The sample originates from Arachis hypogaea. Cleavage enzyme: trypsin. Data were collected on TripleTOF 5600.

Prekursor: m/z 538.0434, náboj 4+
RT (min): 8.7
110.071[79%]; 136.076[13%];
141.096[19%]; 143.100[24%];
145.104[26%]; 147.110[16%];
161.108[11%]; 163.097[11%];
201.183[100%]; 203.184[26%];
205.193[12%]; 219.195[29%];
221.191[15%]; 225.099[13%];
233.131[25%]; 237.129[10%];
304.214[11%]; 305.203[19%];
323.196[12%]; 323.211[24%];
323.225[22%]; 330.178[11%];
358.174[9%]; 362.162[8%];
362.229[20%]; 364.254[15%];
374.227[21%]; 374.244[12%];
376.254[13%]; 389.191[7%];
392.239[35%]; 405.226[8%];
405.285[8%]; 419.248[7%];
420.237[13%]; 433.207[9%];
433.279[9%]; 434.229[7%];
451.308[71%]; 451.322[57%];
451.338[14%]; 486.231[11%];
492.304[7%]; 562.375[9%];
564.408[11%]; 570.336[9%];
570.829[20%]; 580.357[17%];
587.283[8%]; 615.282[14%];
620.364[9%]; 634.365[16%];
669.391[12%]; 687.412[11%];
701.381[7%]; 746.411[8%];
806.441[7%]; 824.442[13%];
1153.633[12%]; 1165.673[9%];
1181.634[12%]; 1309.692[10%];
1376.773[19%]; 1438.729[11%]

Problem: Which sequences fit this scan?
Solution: [+304.2054]-SPPTHPPYQEM[+15.9949]IK[+304.2054], probability 99%

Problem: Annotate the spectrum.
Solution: y1 = 451.322; y2 = 564.408; b1 = 392.239; b4 = 687.412; b5 = 824.442; b8 = 1181.634; b9 = 1309.692; b10 = 1438.729; b4-H2O = 669.391; b5-H2O = 806.441; a1 = 364.254; a8 = 1153.633; PPYQE internal = 615.282; imm H = 110.071; imm Y = 136.076

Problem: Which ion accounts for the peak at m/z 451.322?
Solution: The peak at m/z 451.322 is y1: the last residue (K), charge 1+.

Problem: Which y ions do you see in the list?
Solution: y1 and y2.